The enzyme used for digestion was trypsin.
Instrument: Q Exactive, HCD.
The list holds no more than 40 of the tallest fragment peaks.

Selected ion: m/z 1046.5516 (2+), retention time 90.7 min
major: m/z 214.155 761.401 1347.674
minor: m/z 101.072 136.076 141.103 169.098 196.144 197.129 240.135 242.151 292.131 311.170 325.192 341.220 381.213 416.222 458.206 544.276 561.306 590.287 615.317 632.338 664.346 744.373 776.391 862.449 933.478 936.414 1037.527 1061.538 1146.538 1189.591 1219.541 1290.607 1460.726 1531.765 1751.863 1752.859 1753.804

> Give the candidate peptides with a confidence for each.
QIVGYAIGTQQATPGPANSGR(+6.02) - 99%

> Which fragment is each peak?
101.07	a1
136.08	Y immonium
141.10	int(PA-CO)
169.10	int(PA)
214.16	a2
242.15	b2
292.13	int(GYA)
325.19	y3
341.22	b3
381.21	b4-NH3
544.28	b5-NH3
561.31	b5
615.32	b6-NH3
632.34	b6
664.35	y7
744.37	y8-NH3
761.40	y8
862.45	y9
933.48	y10
1037.53	prec-H2O++
1061.54	y11
1189.59	y12
1347.67	y14
1460.73	y15
1531.77	y16
1751.86	y18
1752.86	y18 iso1

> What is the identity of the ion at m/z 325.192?
The identity of the m/z 325.192 peak is y3: the last 3 residues (SGR), charge 1+.

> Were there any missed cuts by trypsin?
Missed sites: 0.

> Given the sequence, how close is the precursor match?
The deviation from the calculated m/z of 1046.5475 is +3.9 ppm.